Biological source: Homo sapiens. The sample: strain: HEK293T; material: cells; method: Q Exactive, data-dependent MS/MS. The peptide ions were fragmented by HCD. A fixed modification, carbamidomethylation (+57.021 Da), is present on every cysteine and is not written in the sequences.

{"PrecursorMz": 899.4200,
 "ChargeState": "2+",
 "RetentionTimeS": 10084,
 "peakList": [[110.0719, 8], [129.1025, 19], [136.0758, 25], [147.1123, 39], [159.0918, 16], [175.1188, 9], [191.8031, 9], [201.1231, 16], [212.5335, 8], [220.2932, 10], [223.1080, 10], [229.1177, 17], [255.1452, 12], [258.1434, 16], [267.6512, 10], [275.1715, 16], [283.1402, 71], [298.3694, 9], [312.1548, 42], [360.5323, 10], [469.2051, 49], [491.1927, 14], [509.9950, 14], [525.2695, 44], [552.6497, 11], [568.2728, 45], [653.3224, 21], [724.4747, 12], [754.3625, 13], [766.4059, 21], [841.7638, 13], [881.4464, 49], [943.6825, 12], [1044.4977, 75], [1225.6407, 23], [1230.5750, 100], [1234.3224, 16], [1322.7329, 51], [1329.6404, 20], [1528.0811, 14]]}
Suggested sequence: PGQGEVWYDIQSYQK (high, 90%)
Modifications: none; Elemental formula: C82H116N20O26; Precursor error: -6.4 ppm
Peak annotations:
* 129.10 = y1-H2O
* 136.08 = imm Y
* 147.11 = y1
* 159.09 = imm W
* 201.12 = internal-EV-CO
* 229.12 = internal-EV
* 255.15 = a3
* 258.14 = y2-NH3
* 275.17 = y2
* 283.14 = b3
* 469.21 = b5
* 525.27 = y4
* 568.27 = b6
* 653.32 = y5
* 754.36 = b7
* 766.41 = y6
* 881.45 = y7
* 1044.50 = y8
* 1230.58 = y9
* 1329.64 = y10